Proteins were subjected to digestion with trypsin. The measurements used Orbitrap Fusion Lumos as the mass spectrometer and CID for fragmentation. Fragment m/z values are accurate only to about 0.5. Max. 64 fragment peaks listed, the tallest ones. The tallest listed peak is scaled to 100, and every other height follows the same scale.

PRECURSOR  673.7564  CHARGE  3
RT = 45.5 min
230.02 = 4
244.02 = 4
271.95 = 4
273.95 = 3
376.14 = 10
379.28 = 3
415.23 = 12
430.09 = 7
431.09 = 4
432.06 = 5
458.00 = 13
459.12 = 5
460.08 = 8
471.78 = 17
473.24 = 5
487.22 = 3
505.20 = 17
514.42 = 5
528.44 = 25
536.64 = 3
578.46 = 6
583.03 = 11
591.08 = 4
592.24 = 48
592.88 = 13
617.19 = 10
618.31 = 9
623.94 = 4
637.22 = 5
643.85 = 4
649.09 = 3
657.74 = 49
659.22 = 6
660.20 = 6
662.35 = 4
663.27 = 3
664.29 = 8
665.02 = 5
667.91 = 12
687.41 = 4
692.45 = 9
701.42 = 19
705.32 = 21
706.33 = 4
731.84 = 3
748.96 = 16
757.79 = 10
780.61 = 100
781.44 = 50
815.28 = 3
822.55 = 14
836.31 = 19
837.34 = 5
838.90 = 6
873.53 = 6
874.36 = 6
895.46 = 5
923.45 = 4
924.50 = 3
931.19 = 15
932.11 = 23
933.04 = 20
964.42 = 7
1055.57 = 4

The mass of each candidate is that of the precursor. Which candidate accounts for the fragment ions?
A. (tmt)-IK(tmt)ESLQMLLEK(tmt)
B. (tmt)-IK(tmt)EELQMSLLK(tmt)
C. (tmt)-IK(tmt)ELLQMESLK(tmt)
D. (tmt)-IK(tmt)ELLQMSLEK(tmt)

D, (tmt)-IK(tmt)ELLQMSLEK(tmt). b and y ions matched: 12 for A, 6 for B, 13 for C and 17 for D.

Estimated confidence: very strong, 99%
Peak assignments:
b(7)++	657.74
b(6)++	592.24
b(5)++	528.44
y(4)	705.32
b(8)++	701.42
y(5)	836.31
y(2)	505.20
b(4)++	471.78
b(9)-H2O++	748.96
b(10)++	822.55
precursor-H2O+++	667.91
b(3)++	415.23
y(1)	376.14
b(9)++	757.79
y(3)	618.31
b(8)-H2O++	692.45
y(6)	964.42
y(9)++	660.20
y(10)++	838.90
y(5) M+1	837.34
y(4)-H2O	687.41
b(5)	1055.57
y(4) M+1	706.33
y(2)-H2O	487.22